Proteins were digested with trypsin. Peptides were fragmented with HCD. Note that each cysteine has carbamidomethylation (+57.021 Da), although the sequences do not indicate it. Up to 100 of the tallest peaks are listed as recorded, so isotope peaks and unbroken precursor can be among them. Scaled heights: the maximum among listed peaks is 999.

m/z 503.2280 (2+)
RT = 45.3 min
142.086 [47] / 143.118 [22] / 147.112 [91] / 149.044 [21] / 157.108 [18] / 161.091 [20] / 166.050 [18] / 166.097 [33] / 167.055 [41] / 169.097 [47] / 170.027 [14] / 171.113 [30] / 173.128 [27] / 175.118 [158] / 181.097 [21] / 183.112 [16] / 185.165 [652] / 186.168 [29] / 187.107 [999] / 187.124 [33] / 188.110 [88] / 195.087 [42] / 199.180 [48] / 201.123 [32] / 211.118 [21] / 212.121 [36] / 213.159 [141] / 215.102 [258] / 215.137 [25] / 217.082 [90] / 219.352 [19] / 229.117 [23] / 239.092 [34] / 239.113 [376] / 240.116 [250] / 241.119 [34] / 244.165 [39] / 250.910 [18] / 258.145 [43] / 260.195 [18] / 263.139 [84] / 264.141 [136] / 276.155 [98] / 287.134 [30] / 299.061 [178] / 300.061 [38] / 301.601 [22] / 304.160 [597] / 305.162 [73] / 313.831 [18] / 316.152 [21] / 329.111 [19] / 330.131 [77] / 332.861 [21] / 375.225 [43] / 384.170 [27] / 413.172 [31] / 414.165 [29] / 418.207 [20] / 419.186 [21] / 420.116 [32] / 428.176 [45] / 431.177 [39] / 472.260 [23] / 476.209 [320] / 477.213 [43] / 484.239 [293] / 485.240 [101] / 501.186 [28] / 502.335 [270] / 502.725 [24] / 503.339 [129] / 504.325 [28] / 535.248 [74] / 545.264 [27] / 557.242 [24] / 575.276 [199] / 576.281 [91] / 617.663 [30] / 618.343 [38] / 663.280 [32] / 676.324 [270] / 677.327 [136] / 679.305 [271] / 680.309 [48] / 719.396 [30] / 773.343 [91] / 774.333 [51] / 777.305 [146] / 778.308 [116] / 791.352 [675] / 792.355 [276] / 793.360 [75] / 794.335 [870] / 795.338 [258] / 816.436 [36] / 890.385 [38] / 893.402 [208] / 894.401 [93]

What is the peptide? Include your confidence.
DVDTVGDER
Confidence: very strong

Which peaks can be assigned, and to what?
y1-H2O = 157.108; internal TV-CO = 173.128; y1 = 175.118; internal TV-H2O = 183.112; a2 = 187.107; a2 13C = 188.110; internal TV = 201.123; b2 = 215.102; internal DT = 217.082; internal TVG = 258.145; y2-NH3 = 287.134; y2 = 304.160; y2 13C = 305.162; internal VDT = 316.152; b3 = 330.131; y3 = 419.186; b4 = 431.177; y4 = 476.209; y4 13C = 477.213; y5 = 575.276; y5 13C = 576.281; y6 = 676.324; y6 13C = 677.327; y7-H2O = 773.343; y7 = 791.352; y7 13C = 792.355; y7 13C2 = 793.360
Likely co-fragmented peptide: LVDGSCVEK [z=2] - y1 = 147.112; b2 = 213.159; y2 = 276.155; y3 = 375.225; y6 = 679.305; y7 = 794.335; y8 = 893.402